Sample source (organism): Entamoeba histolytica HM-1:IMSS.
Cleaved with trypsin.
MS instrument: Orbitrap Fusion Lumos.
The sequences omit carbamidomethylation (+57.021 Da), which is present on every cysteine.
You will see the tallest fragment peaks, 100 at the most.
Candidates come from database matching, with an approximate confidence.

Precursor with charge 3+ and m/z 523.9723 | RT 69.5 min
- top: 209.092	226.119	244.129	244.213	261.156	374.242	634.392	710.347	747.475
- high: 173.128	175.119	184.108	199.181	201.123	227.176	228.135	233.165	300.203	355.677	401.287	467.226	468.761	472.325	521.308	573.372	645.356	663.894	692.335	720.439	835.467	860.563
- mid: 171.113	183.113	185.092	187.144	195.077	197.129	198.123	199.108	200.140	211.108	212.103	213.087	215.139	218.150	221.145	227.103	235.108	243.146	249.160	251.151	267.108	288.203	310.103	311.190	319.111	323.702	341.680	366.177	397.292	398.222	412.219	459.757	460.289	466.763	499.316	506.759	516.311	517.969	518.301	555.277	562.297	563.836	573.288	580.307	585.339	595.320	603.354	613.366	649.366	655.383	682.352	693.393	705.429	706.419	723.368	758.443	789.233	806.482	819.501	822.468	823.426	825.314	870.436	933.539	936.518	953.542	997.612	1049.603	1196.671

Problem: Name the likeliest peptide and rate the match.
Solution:
1. DKTVEHILLFINK - 99%

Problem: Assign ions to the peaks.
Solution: y2 261.156, b2-H2O 226.119, y6 747.475, b6 710.347, b2 244.129, y5 634.392, y3 374.242, y4 521.308, b6++ 355.677, int. TV-CO 173.128, int. IL-CO 199.181, int. IL 227.176, int. TV 201.123, int. IN 228.135, y7 860.563, int. TVEH 467.226, b8++ 468.761, y11++ 663.894, b6-H2O 692.335, b7 823.426, int. EH 267.108, y8++ 499.316, b7++ 412.219, int. TV-H2O 183.113, b5 573.288, a6 682.352, b10 1196.671, b8 936.518, b2-NH3 227.103, int. VEH 366.177, b9 1049.603, int. IN-CO 200.140, b5-H2O 555.277, precursor-NH3+++ 518.301, y2-H2O 243.146, y8 997.612, y10++ 613.366, int. HI 251.151, b8-H2O++ 459.757, precursor-H2O+++ 517.969, y9++ 563.836, b11++ 655.383

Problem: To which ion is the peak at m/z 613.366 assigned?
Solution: At m/z 613.366: y10++, corresponding to the last 10 residues (VEHILLFINK), charge 2+.

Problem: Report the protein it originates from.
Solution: Ubiquitin-like protein ATG12 (EHI_065840, C4M000), residues 66 to 78.